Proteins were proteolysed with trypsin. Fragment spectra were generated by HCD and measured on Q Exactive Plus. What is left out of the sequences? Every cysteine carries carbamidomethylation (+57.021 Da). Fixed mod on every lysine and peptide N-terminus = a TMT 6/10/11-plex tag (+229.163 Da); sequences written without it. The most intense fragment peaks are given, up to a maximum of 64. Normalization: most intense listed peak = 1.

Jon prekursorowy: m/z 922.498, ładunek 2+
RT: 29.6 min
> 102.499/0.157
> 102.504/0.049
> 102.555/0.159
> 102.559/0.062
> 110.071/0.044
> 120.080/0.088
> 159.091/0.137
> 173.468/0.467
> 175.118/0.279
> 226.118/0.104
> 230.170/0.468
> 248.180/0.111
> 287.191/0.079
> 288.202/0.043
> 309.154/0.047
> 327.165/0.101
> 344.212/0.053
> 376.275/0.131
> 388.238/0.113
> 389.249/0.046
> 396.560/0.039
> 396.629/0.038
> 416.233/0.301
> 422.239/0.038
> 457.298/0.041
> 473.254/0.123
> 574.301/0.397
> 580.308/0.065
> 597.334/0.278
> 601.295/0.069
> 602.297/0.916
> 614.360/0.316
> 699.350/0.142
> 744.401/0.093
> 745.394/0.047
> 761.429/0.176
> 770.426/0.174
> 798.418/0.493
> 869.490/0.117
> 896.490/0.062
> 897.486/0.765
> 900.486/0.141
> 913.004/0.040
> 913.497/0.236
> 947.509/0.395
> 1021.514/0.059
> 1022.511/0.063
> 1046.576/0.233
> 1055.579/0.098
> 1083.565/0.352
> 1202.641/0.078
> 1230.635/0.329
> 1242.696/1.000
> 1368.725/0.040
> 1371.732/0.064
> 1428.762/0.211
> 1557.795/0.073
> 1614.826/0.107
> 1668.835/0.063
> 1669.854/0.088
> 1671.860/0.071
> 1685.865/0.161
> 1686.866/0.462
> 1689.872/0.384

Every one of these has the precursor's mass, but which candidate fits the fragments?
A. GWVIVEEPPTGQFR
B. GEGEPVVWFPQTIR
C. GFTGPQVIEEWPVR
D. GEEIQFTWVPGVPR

B

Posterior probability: 99%
Ions assigned:
  120.080 imm. F
  159.091 imm. W
  175.118 y1+
  226.118 int. PQ
  230.170 cleaved tag
  287.191 b1+
  288.202 y2+
  309.154 int. PQT-H2O
  327.165 int. PQT
  388.238 a2+
  389.249 y3+
  416.233 b2+
  473.254 b3+
  574.301 a4+
  597.334 y5-NH3+
  602.297 b4+
  614.360 y5+
  699.350 b5+
  744.401 y6-NH3+
  761.429 y6+
  770.426 a6+
  798.418 b6+
  869.490 a7+
  897.486 b7+
  913.497 prec-H2O++
  947.509 y7+
  1046.576 y8+
  1083.565 b8+
  1202.641 a9+
  1230.635 b9+
  1242.696 y10+
  1371.732 y11+
  1428.762 y12+
  1557.795 y13+